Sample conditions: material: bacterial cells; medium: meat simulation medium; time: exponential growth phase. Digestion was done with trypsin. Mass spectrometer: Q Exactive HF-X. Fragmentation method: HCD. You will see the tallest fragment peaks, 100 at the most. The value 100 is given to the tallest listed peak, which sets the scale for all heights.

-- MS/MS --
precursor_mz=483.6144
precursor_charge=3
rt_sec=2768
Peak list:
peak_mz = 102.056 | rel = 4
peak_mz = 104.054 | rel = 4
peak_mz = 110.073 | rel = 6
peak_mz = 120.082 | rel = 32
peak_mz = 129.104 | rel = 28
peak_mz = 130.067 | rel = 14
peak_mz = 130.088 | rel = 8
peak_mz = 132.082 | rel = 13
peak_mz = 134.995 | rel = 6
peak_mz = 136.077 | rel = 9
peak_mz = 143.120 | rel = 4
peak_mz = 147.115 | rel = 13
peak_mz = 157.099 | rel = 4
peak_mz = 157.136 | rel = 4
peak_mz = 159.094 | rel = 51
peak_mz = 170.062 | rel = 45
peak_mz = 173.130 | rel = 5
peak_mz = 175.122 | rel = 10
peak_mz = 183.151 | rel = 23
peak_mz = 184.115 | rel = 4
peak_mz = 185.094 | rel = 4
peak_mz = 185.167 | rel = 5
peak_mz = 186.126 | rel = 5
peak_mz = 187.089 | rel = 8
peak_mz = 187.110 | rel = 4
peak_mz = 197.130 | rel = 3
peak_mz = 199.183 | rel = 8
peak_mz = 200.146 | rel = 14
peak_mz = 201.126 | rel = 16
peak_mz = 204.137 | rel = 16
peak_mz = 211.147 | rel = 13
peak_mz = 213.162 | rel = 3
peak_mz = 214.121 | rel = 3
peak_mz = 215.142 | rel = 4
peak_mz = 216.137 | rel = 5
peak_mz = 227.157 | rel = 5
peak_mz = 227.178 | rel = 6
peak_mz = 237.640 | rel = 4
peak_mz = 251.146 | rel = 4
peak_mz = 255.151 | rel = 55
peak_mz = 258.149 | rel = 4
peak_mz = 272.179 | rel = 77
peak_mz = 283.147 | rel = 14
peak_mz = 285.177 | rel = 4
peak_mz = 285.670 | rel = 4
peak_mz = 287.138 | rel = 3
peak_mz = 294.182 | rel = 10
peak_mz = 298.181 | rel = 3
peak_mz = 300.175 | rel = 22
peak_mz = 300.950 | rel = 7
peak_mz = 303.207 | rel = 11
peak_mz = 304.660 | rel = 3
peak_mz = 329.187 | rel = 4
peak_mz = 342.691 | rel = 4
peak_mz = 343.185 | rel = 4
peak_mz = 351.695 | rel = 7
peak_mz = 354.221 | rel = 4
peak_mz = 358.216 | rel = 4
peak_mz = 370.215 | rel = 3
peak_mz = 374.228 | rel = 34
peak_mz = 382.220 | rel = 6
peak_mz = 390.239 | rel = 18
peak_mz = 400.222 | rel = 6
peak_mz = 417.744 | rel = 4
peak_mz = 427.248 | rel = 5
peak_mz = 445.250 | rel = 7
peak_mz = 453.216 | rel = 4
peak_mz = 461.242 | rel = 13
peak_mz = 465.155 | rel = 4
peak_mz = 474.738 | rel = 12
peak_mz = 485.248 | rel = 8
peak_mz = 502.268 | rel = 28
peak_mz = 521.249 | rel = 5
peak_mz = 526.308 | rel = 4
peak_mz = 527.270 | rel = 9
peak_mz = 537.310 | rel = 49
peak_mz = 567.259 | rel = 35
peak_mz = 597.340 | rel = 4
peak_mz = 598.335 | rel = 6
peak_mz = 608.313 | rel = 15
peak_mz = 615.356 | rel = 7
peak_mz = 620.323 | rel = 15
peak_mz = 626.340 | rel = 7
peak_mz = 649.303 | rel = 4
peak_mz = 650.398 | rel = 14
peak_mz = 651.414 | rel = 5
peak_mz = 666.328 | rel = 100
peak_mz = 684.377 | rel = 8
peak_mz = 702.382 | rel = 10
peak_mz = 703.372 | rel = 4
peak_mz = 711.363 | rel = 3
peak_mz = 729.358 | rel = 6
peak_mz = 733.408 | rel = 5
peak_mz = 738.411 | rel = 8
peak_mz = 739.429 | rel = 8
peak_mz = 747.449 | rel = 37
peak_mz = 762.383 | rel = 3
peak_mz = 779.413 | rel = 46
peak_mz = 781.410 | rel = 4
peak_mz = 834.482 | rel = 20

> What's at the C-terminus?
K, lysine.

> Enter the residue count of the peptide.
Number of residues: 14.

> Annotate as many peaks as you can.
y1 +K (147.12); y2 +G (204.14); y3 +V (303.21); y4 +S (390.24); y5 +F (537.31); y6 +I (650.40); y7 +P (747.45); y7²⁺ (374.23); y8 +S (834.48); y8²⁺ (417.74); b2 +SK (216.14); b5 +ANT (502.27); b6 +L (615.36); b7 +S (702.38); b7²⁺ (351.70); b8²⁺ +P (400.22); y1-H2O (129.10); y1-NH3 (130.09); y2-H2O (186.13); y2-NH3 (187.11); b6-H2O (597.34); b7-H2O (684.38); b7-H2O²⁺ (342.69); b7-NH3²⁺ (343.19); int(ANT) (287.14); int(LSP) (298.18); int(NTL) (329.19); int(PIF) (358.22); int(SPIF) (445.25); imm. F (120.08)

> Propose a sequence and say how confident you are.
SKANTLSPIFSVGK - 0.99

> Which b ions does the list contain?
b2, b5, b6, b7 and b8.

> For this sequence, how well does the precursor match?
Referenced to the computed m/z of 483.6084, the error is +12.3 ppm.

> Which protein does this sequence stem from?
Ribosome assembly RNA-binding protein YhbY (yhbY, A0AB35FXC1, Leuconostoc gelidum), residues 14 to 27 (shared; other genes: 1).